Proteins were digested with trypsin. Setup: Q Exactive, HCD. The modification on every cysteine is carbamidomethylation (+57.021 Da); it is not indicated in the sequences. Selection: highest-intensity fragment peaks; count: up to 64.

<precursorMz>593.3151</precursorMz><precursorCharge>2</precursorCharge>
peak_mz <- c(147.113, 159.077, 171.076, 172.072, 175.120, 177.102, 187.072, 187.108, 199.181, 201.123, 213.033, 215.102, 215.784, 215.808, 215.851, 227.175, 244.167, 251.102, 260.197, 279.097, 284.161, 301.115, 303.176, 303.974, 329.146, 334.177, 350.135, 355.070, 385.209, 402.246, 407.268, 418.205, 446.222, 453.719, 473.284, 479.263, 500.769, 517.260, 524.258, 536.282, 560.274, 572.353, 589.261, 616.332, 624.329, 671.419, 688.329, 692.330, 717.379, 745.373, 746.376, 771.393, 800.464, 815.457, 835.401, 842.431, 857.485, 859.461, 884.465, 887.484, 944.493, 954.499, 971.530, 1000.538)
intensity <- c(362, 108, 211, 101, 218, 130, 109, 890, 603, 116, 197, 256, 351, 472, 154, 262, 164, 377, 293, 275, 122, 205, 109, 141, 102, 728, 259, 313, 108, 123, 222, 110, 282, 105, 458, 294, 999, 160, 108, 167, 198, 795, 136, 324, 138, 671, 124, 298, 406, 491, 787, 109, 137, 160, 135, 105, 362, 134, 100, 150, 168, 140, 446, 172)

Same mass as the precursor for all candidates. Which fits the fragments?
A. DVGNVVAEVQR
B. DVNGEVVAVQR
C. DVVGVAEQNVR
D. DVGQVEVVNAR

Choice B (DVNGEVVAVQR). Matched b and y ions: 6 for A, 11 for B, 3 for C and 3 for D.

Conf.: very strong, 99%
Explained peaks: y1+ +R = 175.120 | y2+ +Q = 303.176 | y3+ +V = 402.246 | y4+ +A = 473.284 | y5+ +V = 572.353 | y6+ +V = 671.419 | y7+ +E = 800.464 | y8+ +G = 857.485 | y9+ +N = 971.530 | b2+ +DV = 215.102 | b3+ +N = 329.146 | y9-NH3+ = 954.499 | a2+ = 187.108 | internal-NGE = 301.115 | internal-GEVV = 385.209